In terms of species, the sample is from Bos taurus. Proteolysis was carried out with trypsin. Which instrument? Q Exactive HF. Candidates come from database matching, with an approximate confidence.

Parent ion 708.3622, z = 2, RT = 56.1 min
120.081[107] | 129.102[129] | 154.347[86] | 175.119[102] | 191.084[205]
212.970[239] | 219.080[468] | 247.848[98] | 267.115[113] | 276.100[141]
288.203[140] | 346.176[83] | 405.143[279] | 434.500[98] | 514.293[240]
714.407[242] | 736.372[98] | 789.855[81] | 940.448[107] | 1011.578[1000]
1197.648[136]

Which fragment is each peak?
- 175.119: y1
- 288.203: y2
- 514.293: y4
- 714.407: y6
- 1011.578: y9
- 1197.648: y11
- 219.080: b2
- 276.100: b3
- 405.143: b4
- 191.084: a2

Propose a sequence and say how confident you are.
M[Oxidation]AGEPTVSLPELR
Reliability: 0.99

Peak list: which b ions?
b2, b3 and b4.